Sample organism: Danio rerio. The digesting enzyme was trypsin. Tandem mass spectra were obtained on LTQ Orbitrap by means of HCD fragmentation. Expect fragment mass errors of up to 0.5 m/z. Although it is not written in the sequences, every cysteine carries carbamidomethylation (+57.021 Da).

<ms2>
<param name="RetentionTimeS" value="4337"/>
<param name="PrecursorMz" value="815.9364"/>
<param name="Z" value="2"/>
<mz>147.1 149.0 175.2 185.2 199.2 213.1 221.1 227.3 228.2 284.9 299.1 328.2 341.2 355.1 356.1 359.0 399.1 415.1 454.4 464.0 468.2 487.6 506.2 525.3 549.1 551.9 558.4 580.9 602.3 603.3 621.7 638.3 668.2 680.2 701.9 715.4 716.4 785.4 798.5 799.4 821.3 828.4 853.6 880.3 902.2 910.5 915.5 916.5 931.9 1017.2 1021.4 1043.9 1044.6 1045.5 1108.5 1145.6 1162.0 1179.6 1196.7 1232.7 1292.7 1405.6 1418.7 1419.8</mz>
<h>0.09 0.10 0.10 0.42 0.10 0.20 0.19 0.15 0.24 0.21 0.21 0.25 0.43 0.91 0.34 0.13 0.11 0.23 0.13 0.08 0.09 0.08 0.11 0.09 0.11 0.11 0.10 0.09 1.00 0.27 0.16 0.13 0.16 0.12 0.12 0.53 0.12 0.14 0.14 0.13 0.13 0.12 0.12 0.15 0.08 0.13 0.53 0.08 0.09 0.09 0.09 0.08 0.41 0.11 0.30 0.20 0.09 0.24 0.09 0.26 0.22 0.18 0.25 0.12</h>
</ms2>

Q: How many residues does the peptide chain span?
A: 16 amino acid residues.

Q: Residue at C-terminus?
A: That is arginine (R).

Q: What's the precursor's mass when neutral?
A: 1629.858 Da, i.e. (m/z − 1.00728) × 2.

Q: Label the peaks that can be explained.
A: {"175.2": "y1 +R", "602.3": "y6", "715.4": "y7 +I", "828.4": "y8 +I", "915.5": "y9 +S", "1044.6": "y10 +E", "1145.6": "y11 +T", "1232.7": "y12 +S", "1418.7": "y14 +DA", "213.1": "b2 +LV", "328.2": "b3 +D", "399.1": "b4 +A", "468.2": "b5-H2O", "785.4": "b8-H2O", "1108.5": "b11-H2O", "1179.6": "b12-H2O", "185.2": "a2", "603.3": "y6+i", "1045.5": "y10+i", "1419.8": "y14+i"}

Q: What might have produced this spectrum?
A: LVDASTESIIPATTGR
Conf.: 99%

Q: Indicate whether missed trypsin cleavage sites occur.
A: None.